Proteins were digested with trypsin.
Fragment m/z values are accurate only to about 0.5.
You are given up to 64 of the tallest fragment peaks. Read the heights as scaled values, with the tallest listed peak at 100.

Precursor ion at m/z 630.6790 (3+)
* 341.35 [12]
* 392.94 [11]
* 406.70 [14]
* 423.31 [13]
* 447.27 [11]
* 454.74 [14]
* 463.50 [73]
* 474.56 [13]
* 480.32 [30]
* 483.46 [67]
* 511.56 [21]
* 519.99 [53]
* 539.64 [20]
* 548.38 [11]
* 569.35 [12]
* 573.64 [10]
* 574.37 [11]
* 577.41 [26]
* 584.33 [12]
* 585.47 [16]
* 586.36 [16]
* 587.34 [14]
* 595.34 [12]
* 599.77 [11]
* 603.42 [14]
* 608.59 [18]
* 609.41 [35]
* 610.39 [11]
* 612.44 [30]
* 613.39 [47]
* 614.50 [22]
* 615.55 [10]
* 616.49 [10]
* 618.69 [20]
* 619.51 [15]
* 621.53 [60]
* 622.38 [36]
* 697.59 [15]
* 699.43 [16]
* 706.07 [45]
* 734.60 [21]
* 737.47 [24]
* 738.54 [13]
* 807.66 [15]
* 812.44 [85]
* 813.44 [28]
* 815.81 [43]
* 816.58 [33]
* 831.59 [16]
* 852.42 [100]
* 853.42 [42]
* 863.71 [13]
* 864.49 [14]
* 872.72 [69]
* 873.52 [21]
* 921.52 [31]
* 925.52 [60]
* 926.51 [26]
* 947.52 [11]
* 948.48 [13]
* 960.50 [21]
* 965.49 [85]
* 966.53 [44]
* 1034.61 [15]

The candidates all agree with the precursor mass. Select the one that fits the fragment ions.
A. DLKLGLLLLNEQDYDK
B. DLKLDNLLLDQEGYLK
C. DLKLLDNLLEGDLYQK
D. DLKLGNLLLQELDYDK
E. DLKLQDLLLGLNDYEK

Answer: B (DLKLDNLLLDQEGYLK). Matched b and y ion counts: 3 for A, 21 for B, 13 for C, 3 for D and 3 for E.

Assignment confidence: confident
Fragment ions: 423.31 (y3) | 480.32 (y4) | 609.41 (y5) | 737.47 (y6) | 852.42 (y7) | 965.49 (y8) | 483.46 (y8²⁺) | 831.59 (y14²⁺) | 585.47 (b5) | 699.43 (b6) | 812.44 (b7) | 406.70 (b7²⁺) | 925.52 (b8) | 463.50 (b8²⁺) | 519.99 (b9²⁺) | 577.41 (b10²⁺) | 706.07 (b12²⁺) | 734.60 (b13²⁺) | 815.81 (b14²⁺) | 872.72 (b15²⁺) | 610.39 (y5 isotope) | 738.54 (y6 isotope) | 813.44 (b7 isotope) | 853.42 (y7 isotope) | 926.51 (b8 isotope) | 966.53 (y8 isotope)